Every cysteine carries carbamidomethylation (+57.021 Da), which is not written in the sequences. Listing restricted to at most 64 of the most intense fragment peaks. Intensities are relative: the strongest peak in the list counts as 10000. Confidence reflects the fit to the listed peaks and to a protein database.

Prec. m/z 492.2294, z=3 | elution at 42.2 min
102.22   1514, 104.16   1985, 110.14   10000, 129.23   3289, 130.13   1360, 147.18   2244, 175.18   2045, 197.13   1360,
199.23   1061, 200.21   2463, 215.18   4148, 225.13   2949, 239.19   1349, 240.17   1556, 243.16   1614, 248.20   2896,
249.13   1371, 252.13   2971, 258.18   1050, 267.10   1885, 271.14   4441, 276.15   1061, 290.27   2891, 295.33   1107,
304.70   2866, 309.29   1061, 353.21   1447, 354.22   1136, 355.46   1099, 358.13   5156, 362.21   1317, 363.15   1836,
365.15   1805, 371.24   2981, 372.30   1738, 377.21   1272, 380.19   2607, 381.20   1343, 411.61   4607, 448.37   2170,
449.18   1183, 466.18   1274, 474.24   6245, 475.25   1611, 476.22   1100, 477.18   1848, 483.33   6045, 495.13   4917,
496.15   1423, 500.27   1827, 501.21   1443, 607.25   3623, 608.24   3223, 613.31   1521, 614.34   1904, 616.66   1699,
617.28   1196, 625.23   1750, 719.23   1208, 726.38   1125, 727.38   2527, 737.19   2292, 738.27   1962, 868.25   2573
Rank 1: LEHNIMELHSHD [0.99]
Elemental formula: C62H95N19O21S; Monoisotopic mass: 1473.6671 Da; Precursor error: -0.5 ppm; Intensity explained: 37%; Bond coverage: 8 of 11; Order taken from the database: L1-E2, N4-I5, H11-D12
Peak labels: y2 271.14; y3 358.13; y4 495.13; y5 608.24; y6 737.19; y7 868.25; y10++ 616.66; y10+++ 411.61; b2 243.16; b3 380.19; b5 607.25; a2 215.18; a4 466.18; b4-NH3 or y4-H2O 477.18; imm H 110.14; y4 13C 496.15

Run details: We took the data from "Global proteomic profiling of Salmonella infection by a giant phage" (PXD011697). The origin of the sample is Salmonella phage SPN3US. Recorded for this sample: material: cells; medium: M9CA medium with glucose. The protease used was trypsin. Spectra were acquired on Orbitrap Fusion Lumos. Fragment masses are of low resolution, good to about 0.5 m/z.